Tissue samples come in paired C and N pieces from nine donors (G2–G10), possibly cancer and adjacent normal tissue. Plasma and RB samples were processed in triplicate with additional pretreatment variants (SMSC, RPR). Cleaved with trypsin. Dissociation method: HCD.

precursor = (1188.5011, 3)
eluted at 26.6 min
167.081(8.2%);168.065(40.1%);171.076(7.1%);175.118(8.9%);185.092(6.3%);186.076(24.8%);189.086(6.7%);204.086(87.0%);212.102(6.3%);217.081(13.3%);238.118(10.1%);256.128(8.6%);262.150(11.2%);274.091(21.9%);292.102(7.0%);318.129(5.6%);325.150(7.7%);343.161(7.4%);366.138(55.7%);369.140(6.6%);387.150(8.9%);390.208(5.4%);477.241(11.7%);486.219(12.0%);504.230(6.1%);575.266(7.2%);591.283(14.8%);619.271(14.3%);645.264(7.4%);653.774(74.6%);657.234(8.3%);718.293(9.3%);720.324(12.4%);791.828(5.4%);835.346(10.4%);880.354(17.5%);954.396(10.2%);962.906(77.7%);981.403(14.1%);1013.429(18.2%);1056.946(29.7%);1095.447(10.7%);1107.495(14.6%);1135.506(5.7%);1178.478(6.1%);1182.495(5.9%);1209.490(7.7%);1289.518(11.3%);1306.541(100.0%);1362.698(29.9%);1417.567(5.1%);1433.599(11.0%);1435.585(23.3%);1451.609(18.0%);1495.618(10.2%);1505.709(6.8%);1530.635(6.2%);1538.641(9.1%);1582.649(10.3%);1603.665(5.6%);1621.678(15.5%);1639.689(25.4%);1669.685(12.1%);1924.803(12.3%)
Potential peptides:
* SETSVAN[Deamidated]GSQSESSVSTPSASFEPNNTC[Carbamidomethyl]ENSQSR [0.95]
Mods: deamidation on N7 and carbamidomethylation on C28
Theoretical neutral mass: 3562.4874 Da
Error: -1.7 ppm
Ion assignments: 175.118 [y1] | 262.150 [y2] | 390.208 [y3] | 477.241 [y4] | 591.283 [y5] | 720.324 [y6] | 880.354 [y7] | 981.403 [y8] | 1095.447 [y9] | 1209.490 [y10] | 1306.541 [y11] | 653.774 [y11++] | 1435.585 [y12] | 718.293 [y12++] | 1582.649 [y13] | 791.828 [y13++] | 1669.685 [y14] | 835.346 [y14++] | 1924.803 [y17] | 962.906 [y17++] | 1013.429 [y18++] | 1056.946 [y19++] | 1530.635 [y29++] | 217.081 [b2] | 318.129 [b3] | 504.230 [b5] | 575.266 [b6] | 1178.478 [b12] | 1451.609 [b15] | 1538.641 [b16] | 1639.689 [b17] | 1289.518 [y11-NH3] | 645.264 [y11-NH3++] | 1417.567 [y12-H2O] | 954.396 [y17-NH3++] | 387.150 [b4-H2O] | 486.219 [b5-H2O] | 1433.599 [b15-H2O] | 1621.678 [b17-H2O] | 189.086 [a2] | 1182.495 [parent-H2O+++] | 167.081 [internal PS-H2O] | 185.092 [internal PS] | 212.102 [internal PN] | 238.118 [internal PSA-H2O] | 256.128 [internal PSA] | 343.161 [internal VAN[Deamidated]G] | 619.271 [internal PSASFE]